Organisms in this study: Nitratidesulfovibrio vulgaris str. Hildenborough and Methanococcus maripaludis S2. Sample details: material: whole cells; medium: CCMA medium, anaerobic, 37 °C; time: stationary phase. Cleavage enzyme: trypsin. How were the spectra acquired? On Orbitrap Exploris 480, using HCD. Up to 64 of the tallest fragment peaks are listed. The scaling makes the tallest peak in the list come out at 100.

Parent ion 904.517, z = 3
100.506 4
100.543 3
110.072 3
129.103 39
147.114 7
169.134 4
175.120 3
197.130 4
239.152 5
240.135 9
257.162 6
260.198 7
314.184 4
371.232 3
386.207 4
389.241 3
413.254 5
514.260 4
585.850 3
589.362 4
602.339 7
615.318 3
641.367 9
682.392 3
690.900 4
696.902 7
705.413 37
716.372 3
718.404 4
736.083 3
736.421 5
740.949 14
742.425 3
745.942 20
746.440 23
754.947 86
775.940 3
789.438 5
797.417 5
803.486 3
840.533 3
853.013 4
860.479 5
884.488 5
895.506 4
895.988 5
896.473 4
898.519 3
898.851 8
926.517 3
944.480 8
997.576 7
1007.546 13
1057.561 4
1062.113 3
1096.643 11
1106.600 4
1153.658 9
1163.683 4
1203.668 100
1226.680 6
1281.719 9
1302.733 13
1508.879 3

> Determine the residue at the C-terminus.
It is lysine (K).

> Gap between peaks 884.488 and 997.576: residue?
Peak-to-peak difference 113.088; matches leucine or isoleucine (L/I), residue mass 113.084.

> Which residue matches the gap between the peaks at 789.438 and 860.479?
Measured gap 71.041 versus residue mass 71.037: a match to alanine (A).

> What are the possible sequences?
KQEGAKLEIVGQKVPVFAAETVEIK - 0.99

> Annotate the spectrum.
y1 (147.114) | y2 (260.198) | y3 (389.241) | y5 (589.362) | y6 (718.404) | y7 (789.438) | y8 (860.479) | y9 (1007.546) | y10 (1106.600) | y11 (1203.668) | y11++ (602.339) | y12 (1302.733) | y22++ (1163.683) | b2 (257.162) | b3 (386.207) | b5 (514.260) | b8 (884.488) | b9 (997.576) | b10 (1096.643) | b11 (1153.658) | b12 (1281.719) | b12++ (641.367) | b13++ (705.413) | b14 (1508.879) | b14++ (754.947) | b15++ (803.486) | b16++ (853.013) | b20++ (1062.113) | b23++ (1226.680) | y1-H2O (129.103) | y3-H2O (371.232) | b2-H2O (239.152) | b2-NH3 (240.135) | b13-NH3++ (696.902) | b14-H2O++ (745.942) | b14-NH3++ (746.440) | precursor-H2O+++ (898.519) | precursor-NH3+++ (898.851) | int(VP-CO) (169.134) | int(VP) (197.130) | int(GQK) (314.184) | int(VGQK) (413.254) | int(PVFAAE) (615.318)

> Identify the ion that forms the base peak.
m/z: 1203.668 | Ion: y11 | Description: the last 11 residues (PVFAAETVEIK), charge 1+

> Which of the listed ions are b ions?
b2, b3, b5, b8, b9, b10, b11, b12, b13, b14, b15, b16, b20 and b23.